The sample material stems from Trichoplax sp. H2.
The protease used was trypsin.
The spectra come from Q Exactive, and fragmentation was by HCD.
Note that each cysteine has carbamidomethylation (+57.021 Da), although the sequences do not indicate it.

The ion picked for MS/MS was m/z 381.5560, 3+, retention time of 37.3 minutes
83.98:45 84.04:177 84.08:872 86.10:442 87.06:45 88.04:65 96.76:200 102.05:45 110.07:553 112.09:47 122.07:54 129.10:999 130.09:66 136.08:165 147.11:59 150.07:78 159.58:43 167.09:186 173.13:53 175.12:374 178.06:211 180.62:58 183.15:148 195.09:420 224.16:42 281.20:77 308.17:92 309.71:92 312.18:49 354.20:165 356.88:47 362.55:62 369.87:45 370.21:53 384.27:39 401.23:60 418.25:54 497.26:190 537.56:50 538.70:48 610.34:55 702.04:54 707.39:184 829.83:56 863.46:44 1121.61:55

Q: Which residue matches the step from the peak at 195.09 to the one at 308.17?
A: Here the gap is 113.08, a match for leucine or isoleucine (L/I) with its residue mass of 113.08.

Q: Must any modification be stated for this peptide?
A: None.

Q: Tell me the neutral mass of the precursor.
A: It comes to 1141.646 Da, via (m/z − 1.00728) × 3.

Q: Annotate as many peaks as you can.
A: 175.12 y1+ +R, 312.18 y2+ +H, 497.26 y4+ +GQ, 610.34 y5+ +L, 707.39 y6+ +P, 354.20 y6++, 418.25 y7++ +K, 362.55 y9+++ +HL, 195.09 b2+ +GH, 308.17 b3+ +L, 167.09 a2+, 84.04 Q-NH3 immonium, 84.08 K-NH3 immonium, 86.10 L/I immonium, 110.07 H immonium, 112.09 R-NH3 immonium

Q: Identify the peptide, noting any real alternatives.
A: GHLKPLGQHR - confident, 99%